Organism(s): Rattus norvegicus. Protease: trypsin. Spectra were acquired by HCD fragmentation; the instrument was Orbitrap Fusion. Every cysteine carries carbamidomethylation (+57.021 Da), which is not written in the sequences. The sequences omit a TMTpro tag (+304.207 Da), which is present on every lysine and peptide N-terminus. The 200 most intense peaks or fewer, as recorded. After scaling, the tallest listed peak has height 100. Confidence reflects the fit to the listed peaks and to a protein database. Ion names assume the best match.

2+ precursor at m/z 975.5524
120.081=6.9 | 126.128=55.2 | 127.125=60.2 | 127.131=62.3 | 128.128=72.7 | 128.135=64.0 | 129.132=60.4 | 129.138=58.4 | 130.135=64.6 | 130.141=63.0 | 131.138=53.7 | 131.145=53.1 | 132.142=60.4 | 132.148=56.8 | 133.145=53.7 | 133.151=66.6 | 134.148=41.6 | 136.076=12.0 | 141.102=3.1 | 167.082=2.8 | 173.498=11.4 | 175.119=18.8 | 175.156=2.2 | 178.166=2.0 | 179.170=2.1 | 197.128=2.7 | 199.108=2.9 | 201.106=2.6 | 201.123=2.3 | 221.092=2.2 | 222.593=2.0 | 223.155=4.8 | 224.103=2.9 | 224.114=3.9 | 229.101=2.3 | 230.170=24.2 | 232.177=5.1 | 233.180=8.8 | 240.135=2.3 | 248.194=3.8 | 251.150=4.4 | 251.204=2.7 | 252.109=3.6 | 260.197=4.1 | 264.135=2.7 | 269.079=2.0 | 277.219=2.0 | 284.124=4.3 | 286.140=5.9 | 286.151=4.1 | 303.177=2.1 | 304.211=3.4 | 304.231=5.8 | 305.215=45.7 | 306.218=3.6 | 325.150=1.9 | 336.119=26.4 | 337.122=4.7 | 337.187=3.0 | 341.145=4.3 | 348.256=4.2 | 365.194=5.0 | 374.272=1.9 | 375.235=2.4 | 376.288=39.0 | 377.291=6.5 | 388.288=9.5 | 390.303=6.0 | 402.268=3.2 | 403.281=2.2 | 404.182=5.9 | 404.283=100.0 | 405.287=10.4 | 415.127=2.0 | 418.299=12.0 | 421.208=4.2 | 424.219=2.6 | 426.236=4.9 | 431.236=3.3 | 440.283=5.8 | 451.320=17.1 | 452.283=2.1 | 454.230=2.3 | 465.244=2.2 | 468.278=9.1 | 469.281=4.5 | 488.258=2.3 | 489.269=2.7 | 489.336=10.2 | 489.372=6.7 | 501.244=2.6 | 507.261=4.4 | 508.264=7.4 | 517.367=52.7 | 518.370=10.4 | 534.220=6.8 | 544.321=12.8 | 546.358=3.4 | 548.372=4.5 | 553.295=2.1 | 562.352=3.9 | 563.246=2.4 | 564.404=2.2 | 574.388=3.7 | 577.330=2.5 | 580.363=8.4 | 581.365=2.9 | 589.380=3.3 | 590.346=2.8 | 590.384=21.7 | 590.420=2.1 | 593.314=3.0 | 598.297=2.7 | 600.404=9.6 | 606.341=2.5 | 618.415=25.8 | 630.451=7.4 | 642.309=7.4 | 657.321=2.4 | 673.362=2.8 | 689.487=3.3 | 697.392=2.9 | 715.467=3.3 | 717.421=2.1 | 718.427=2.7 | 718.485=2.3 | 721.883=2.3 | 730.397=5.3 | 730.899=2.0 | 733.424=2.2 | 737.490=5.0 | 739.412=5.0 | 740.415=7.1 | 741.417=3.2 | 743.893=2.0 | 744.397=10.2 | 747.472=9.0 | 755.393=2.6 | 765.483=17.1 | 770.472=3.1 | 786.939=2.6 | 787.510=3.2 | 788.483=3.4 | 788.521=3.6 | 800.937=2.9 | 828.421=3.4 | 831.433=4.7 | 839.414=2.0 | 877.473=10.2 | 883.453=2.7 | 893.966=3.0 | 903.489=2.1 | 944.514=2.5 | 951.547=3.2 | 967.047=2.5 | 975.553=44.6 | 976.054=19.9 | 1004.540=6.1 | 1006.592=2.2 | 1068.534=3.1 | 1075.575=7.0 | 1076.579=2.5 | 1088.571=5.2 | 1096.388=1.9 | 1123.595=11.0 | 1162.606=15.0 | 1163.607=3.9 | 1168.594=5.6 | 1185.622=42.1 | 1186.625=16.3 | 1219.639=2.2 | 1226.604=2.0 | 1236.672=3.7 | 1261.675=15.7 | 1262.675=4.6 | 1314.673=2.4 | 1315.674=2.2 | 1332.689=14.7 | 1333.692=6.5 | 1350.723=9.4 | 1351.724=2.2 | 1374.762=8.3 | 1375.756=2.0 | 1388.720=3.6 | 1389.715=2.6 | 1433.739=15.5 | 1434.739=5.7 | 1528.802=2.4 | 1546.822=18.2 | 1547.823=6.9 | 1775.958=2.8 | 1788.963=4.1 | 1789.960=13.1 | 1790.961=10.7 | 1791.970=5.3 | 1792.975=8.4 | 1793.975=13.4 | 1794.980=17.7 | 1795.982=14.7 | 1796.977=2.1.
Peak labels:
120.081: F immonium
126.128: tag reporter
127.125: tag reporter
127.131: tag reporter
128.128: tag reporter
128.135: tag reporter
129.132: tag reporter
129.138: tag reporter
130.135: tag reporter
130.141: tag reporter
131.138: tag reporter
131.145: tag reporter
132.142: tag reporter
132.148: tag reporter
133.145: tag reporter
133.151: tag reporter
134.148: tag reporter
175.119: y1
201.123: internal-SL
286.151: y2-NH3
303.177: y2
305.215: whole tag
306.218: whole tag M+1
376.288: a1
377.291: a1 M+1
404.283: b1
405.287: b1 M+1
431.236: y3
489.372: a2
517.367: b2
518.370: b2 M+1
544.321: y4
590.420: a3
593.314: y11^2
600.404: b3-H2O
618.415: b3
673.362: y5
737.490: a4
744.397: y6
747.472: b4-H2O
765.483: b4
831.433: y7
944.514: y8
967.047: precursor-NH3^2
975.553: precursor^2
976.054: precursor^2 M+1
1006.592: b7
1088.571: y10
1168.594: y11-NH3
1185.622: y11
1186.625: y11 M+1
1314.673: y12-H2O
1315.674: y12-H2O M+1
1332.689: y12
1333.692: y12 M+1
1433.739: y13
1434.739: y13 M+1
1528.802: y14-H2O
1546.822: y14
1547.823: y14 M+1
Possible peptides:
1) VITFPGSLSAELQQR	near certain
PTMs: only the fixed ones
Chemical formula: C81[13C]7H145N21[15N]2O26
Monoisotopic mass: 1949.0907 Da
Explained intensity: 69%
Cleavages seen: 13 of 14
Protein: NACHT and WD repeat domain containing 2 (Nwd2, A0A0G2JZT1)
Neutral mass: 1949.090 Da
Order taken from the database: G6-S7